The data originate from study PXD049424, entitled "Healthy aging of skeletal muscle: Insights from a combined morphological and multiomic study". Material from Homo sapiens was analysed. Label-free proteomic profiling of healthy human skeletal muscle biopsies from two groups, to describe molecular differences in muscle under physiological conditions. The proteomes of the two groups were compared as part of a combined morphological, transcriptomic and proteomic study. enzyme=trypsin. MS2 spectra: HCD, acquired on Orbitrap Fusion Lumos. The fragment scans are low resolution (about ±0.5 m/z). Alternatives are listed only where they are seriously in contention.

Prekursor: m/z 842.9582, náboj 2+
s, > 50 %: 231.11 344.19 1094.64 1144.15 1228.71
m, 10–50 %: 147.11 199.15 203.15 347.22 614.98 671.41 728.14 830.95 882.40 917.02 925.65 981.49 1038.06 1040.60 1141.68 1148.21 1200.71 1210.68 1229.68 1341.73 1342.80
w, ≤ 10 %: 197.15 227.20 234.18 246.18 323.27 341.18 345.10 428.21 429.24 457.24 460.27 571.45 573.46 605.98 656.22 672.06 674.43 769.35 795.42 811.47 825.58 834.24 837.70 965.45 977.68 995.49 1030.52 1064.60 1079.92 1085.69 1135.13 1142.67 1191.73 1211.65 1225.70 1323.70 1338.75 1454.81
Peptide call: TEIISTDNHTLLTVK (confidence 99%)
Elemental formula: C73H125N19O26 | Bonds covered: 13 of 14 | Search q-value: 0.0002 | Source protein: Titin (TTN, Q8WZ42) | Protein positions: 26763-26777 | Taxon: Homo sapiens | Precursor neutral mass: 1683.902 Da | Stretches of unproven order: T1-E2
Assigned peaks: [(147.11, "y1"), (203.15, "a2"), (231.11, "b2"), (246.18, "y2"), (344.19, "b3"), (347.22, "y3"), (457.24, "b4"), (460.27, "y4"), (571.45, "y10^2+"), (573.46, "y5"), (605.98, "y11-H2O^2+"), (614.98, "y11^2+"), (671.41, "y12^2+"), (674.43, "y6"), (728.14, "y13^2+"), (811.47, "y7"), (925.65, "y8"), (1040.60, "y9"), (1141.68, "y10"), (1142.67, "y10 M+1"), (1210.68, "y11-H2O"), (1225.70, "b11"), (1228.71, "y11"), (1229.68, "y11 M+1"), (1323.70, "y12-H2O"), (1338.75, "b12"), (1341.73, "y12"), (1342.80, "y12 M+1"), (1454.81, "y13")]